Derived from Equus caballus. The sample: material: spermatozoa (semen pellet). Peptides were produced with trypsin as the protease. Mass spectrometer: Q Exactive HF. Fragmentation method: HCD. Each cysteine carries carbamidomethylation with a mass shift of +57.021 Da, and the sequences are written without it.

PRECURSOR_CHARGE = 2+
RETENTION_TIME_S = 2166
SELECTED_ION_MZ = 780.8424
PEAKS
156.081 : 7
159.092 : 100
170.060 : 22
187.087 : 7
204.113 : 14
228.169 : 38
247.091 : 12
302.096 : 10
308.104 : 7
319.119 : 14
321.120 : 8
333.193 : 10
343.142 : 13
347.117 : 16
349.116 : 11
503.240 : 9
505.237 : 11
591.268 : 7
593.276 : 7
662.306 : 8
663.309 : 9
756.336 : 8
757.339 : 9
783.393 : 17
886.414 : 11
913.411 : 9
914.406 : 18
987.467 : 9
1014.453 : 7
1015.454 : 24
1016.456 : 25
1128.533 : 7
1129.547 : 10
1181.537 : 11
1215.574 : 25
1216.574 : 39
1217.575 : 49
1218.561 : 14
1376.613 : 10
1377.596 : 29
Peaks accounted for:
| m/z | ion |
|---|---|
| 333.193 | y2 +WK |
| 505.237 | y4 +GS[+27.9949] |
| 913.411 | y8 |
| 1014.453 | y9 +T |
| 347.117 | b2 +WC |
| 319.119 | a2 |
| 159.092 | imm(W) |
Assignment: WCSLTGTYSGS[+27.9949]WK (confidence 35%); other (confidence 65%)